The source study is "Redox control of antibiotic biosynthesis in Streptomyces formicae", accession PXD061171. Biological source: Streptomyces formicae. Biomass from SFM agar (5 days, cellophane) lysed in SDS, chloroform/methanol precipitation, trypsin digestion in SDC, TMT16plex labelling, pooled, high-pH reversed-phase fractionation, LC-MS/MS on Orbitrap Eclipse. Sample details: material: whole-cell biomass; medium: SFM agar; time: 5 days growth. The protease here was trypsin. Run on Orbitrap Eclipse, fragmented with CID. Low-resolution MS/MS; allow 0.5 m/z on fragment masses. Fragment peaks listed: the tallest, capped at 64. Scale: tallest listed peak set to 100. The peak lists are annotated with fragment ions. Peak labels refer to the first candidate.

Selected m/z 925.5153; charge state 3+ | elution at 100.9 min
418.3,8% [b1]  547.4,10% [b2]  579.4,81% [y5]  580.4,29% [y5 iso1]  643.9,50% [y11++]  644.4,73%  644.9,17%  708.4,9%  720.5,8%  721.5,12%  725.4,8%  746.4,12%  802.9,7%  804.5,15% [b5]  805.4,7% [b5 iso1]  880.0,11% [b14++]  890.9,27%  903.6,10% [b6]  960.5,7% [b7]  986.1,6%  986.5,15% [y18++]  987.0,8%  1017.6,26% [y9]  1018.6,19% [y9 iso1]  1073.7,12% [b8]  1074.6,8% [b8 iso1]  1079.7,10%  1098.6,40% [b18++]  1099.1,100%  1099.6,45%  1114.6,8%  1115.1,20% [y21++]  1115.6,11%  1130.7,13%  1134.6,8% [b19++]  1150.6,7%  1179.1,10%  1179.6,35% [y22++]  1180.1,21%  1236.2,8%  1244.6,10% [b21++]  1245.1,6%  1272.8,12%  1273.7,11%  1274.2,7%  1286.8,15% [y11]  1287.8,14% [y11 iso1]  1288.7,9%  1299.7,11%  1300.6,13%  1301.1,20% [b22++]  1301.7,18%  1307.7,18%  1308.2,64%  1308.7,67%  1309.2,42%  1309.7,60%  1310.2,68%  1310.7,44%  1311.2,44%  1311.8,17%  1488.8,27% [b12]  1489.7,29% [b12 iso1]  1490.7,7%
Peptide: [+304.2071]-IEAGEVGISVNDLRPLLDAYGIR (secure, 99%)
Modified residues: a TMTpro tag on the N-terminus
Precursor mass error: -2.1 ppm
Intensity explained: 36%
Species: Streptomyces formicae
Neutral mass: 2773.524 Da